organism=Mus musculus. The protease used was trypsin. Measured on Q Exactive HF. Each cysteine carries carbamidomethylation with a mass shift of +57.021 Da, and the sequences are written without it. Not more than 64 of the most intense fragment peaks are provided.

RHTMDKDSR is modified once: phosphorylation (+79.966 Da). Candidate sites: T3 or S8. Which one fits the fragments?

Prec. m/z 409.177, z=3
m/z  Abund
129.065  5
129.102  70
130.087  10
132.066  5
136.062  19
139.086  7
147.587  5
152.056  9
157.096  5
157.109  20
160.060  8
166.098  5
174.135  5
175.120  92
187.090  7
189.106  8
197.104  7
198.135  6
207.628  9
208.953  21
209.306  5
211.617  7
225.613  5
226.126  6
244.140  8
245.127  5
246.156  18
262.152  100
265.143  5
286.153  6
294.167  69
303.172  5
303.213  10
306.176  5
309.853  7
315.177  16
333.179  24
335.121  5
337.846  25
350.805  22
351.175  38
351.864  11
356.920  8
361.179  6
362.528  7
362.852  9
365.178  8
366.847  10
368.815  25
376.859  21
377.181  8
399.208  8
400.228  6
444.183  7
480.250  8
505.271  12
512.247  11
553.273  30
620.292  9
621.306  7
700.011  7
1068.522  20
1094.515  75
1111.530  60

T3 bears the modification, and the peptide is RHT(+79.97)MDKDSR. T3, not S8, is consistent with y2 at 262.152, y4 at 505.271 and y5 at 620.292.

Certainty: 0.99
Fragment assignments:
  147.59 b2^2
  157.11 y1-18
  175.12 y1
  189.11 b3-98^2
  244.14 y2-18
  245.13 y2-17
  262.15 y2
  294.17 b2
  377.18 y3
  505.27 y4
  620.29 y5